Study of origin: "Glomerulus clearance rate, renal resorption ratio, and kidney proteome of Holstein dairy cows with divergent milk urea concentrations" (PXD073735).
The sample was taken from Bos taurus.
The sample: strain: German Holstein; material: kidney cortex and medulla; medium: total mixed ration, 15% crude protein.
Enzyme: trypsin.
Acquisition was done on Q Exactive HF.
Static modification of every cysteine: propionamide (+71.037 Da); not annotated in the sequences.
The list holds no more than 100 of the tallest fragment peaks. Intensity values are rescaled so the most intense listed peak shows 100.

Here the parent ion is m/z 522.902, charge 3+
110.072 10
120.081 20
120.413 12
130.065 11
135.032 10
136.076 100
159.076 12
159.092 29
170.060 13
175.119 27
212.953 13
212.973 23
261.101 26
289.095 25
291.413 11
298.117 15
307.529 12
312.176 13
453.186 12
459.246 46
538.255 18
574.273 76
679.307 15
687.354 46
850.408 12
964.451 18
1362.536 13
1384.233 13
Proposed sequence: NCWQNYLDFHR
ID confidence: 99%
Elemental formula: C70H95N21O19S
Matched intensity: 72%
Backbone bonds with an ion: 8 of 10
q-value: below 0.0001
Measured neutral mass: 1565.684 Da
Assignments: imm H (110.072) | imm F (120.081) | imm Y (136.076) | imm W (159.092) | y1+ (175.119) | a2+ (261.101) | b2+ (289.095) | y2+ (312.176) | y3+ (459.246) | y8-NH3++ (538.255) | y4+ (574.273) | y5+ (687.354) | y6+ (850.408) | y7+ (964.451)